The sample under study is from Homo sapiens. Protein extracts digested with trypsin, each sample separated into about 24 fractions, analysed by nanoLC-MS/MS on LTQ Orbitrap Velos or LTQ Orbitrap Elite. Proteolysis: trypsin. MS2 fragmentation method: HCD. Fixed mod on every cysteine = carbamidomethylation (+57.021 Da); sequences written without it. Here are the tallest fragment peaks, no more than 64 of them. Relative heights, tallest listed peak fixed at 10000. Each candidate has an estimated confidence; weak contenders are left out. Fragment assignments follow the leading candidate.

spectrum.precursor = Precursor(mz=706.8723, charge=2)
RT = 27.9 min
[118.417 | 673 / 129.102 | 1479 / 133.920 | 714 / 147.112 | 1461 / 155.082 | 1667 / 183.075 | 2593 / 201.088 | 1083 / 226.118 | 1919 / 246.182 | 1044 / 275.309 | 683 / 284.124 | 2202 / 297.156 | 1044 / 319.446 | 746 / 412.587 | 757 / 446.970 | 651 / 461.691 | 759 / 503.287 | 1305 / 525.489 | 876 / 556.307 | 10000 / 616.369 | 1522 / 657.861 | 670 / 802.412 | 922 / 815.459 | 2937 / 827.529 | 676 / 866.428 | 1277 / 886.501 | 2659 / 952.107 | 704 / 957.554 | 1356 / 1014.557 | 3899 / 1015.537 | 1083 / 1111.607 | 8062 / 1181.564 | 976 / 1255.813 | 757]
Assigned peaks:
ion	m/z
y(1)	147.112
y(2)	246.182
y(4)	503.287
y(5)	616.369
y(7)	815.459
y(8)	886.501
y(9)	957.554
y(10)	1014.557
y(11)	1111.607
y(11)++	556.307
b(2)	201.088
y(1)-H2O	129.102
b(2)-H2O	183.075
b(3)-H2O	284.124
internal PG	155.082
internal PGA	226.118
internal PGAA	297.156
Leading candidate: (+42.01)-ASTPGAAAQIQEVK (high)
PTMs: acetylation on the N-terminus
Formula: C60H101N17O22
Backbone bonds with an ion: 10 of 13
Protein match: Band 3 anion transport protein (SLC4A1, P02730)
Taxon: Homo sapiens
Residues the ladder does not order: A1-S2, A8-Q9, Q11-E12